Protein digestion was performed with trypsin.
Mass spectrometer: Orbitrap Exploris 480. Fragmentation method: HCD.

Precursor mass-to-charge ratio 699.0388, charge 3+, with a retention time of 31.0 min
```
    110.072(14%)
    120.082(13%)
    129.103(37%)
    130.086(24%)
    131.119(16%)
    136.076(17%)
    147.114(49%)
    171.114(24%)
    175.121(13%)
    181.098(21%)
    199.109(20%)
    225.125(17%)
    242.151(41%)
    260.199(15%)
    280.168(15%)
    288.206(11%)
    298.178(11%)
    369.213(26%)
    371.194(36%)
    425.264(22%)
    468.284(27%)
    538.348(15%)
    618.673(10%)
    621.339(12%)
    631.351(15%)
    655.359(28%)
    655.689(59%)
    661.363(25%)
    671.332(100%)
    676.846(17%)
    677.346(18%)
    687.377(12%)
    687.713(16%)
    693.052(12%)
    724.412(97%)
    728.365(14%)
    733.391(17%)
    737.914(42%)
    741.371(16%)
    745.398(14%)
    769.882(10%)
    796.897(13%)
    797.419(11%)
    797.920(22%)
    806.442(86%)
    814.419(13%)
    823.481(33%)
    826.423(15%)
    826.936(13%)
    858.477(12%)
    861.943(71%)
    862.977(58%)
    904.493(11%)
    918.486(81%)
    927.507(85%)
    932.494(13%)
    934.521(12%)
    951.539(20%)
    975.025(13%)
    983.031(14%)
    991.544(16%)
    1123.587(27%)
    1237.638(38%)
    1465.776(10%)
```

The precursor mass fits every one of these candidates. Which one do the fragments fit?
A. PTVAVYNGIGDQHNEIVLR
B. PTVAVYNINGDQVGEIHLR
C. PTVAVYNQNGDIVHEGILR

(B)

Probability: 99%
Ion assignments: 110.07 (imm H), 136.08 (imm Y), 171.11 (a2), 175.12 (y1), 181.10 (b2-H2O), 199.11 (b2), 280.17 (b3-H2O), 288.21 (y2), 298.18 (b3), 369.21 (b4), 425.26 (y3), 468.28 (b5), 538.35 (y4), 631.35 (b6), 724.41 (y6), 728.37 (b7-NH3), 745.40 (b7), 814.42 (y14^2+), 823.48 (y7), 858.48 (b8), 934.52 (y8-NH3), 951.54 (y8), 1123.59 (y10), 1237.64 (y11)